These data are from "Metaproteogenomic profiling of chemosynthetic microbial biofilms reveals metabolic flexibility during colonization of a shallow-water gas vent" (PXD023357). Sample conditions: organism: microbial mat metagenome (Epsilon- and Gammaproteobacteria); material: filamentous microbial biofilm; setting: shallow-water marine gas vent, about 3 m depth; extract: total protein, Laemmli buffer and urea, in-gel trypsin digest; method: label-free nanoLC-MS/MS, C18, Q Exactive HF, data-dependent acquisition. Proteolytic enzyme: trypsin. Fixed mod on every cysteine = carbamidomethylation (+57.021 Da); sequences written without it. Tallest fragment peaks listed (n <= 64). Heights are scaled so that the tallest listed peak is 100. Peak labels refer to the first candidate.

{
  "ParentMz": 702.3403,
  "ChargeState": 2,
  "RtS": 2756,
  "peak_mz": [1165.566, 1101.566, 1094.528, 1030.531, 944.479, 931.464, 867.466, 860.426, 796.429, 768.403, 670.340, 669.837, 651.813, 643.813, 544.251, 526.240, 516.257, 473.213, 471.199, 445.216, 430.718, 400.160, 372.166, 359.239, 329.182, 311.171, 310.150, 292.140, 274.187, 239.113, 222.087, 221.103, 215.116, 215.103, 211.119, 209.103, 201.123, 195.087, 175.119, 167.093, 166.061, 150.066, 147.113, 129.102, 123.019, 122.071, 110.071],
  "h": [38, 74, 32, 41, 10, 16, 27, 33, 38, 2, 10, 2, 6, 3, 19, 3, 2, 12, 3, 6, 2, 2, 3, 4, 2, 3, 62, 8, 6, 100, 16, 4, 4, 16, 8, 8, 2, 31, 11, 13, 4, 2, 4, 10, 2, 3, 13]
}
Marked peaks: 175.119 (y1) | 359.239 (y3) | 860.426 (y7) | 430.718 (y7^2) | 931.464 (y8) | 1094.528 (y9) | 1165.566 (y10) | 651.813 (y11^2) | 239.113 (b2) | 310.150 (b3) | 473.213 (b4) | 544.251 (b5) | 796.429 (y7-CH4SO) | 867.466 (y8-CH4SO) | 1030.531 (y9-CH4SO) | 1101.566 (y10-CH4SO) | 221.103 (b2-H2O) | 292.140 (b3-H2O) | 526.240 (b5-H2O) | 211.119 (a2) | 445.216 (a4) | 516.257 (a5) | 670.340 (precursor-CH4SO^2) | 209.103 (internal HA) | 372.166 (internal HAY) | 110.071 (H immonium)
Peptide: THAYAPM[Oxidation]QEIAR, confident, 99%
Chemical formula: C60H94N18O19S | Calculated mass: 1402.6663 Da | Mass error: -0.2 ppm | Explained intensity: 81% | Order taken from the database: P6-E9, I10-A11